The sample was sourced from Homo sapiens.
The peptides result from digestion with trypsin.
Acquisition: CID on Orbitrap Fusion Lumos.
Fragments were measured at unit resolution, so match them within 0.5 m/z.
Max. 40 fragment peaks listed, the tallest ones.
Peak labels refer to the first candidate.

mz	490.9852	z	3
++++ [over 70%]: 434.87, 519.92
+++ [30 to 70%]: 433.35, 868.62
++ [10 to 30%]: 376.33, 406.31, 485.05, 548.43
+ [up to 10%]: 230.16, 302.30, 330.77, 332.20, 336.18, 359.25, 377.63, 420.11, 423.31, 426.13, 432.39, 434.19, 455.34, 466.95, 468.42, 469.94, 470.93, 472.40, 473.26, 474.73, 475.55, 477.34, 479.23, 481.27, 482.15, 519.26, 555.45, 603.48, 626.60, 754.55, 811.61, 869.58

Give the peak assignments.
y(4)(2+) (302.30), y(5)(2+) (330.77), y(1) (376.33), b(6)(2+) (406.31), y(7)(2+) (423.31), y(2) (433.35), y(2) M+1 (434.19), b(7)(2+) (434.87), y(3)-H2O (472.40), precursor-H2O(3+) (485.05), b(9)(2+) (519.92), b(10)(2+) (548.43), b(3) (555.45), y(4) (603.48), b(4) (626.60), b(5) (754.55), b(6) (811.61), b(7) (868.62), b(7) M+1 (869.58)

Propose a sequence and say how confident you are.
(+229.16)-ILVAQGGLGGK(+229.16), confident, 99%

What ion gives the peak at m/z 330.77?
Peak at m/z 330.77, assigned y(5)(2+): the last 5 residues (GLGGK), charge 2+.

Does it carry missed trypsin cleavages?
None present.